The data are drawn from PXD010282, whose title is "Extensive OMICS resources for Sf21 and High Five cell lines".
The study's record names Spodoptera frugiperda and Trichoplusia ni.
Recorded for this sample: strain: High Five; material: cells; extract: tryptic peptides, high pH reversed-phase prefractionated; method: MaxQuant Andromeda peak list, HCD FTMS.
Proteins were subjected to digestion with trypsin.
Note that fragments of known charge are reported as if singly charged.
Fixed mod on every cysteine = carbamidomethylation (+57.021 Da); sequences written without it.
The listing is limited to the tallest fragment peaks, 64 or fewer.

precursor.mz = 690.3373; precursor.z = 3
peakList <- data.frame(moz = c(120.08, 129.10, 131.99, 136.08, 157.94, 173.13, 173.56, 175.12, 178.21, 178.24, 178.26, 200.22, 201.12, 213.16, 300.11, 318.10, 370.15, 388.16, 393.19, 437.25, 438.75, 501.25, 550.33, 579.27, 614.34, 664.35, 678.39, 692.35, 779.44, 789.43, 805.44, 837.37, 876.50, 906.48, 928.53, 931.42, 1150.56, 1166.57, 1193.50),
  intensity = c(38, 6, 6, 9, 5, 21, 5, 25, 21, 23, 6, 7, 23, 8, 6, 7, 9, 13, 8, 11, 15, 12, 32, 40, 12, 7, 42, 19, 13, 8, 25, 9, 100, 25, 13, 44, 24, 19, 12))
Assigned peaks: 175.12 = y1, 437.25 = y3, 550.33 = y4, 678.39 = y5, 779.44 = y6, 876.50 = y7, 438.75 = y7++, 388.16 = b3, 501.25 = b4, 614.34 = b5, 931.42 = b8, 1193.50 = b10, 370.15 = b3-H2O, 173.13 = int. LS-CO, 201.12 = int. LS, 318.10 = int. SDD, 120.08 = immonium F, 136.08 = immonium Y
Best match: YSHLLSDDFDPTQIYVR
Assignment confidence: 99%
Also possible: none
Calculated mass: 2067.9902 Da | Mass error: -0.0 ppm | Backbone bonds with an ion: 10 of 16 | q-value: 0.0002 | Organism: Trichoplusia ni | Measured neutral mass: 2067.990 Da | Residues the ladder does not order: Y1-H3, S6-D8, F9-D10, Y15-V16